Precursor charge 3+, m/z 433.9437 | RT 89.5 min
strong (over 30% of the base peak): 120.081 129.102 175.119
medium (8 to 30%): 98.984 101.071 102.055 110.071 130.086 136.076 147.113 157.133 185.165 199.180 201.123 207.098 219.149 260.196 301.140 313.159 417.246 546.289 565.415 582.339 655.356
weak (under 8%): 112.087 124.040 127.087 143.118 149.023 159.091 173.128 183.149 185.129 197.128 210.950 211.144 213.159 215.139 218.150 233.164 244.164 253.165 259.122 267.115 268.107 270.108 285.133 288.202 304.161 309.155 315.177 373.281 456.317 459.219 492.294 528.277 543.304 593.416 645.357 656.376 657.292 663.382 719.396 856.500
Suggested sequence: IIRPLFTQLAK
ID confidence: highly likely
Mods: none; Theoretical neutral mass: 1298.8074 Da; Mass error: +1.4 ppm; Bond coverage: 3 of 10; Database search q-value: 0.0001; Species: Schistosoma mansoni
Identified fragments: immonium Q = 101.071 | immonium R-NH3 = 112.087 | immonium F = 120.081 | y1-H2O = 129.102 | y1-NH3 = 130.086 | y1 = 147.113 | a2 = 199.180 | y2-NH3 = 201.123 | y2 = 218.150 | b5-H2O^2 = 288.202 | y5-NH3 = 543.304 | a5 = 565.415 | b5 = 593.416

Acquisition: The specimen is from Schistosoma mansoni. Experimental condition: material: male posterior third (back end); time: adult, 45 days after mouse infection; sex: male. The protease used was trypsin.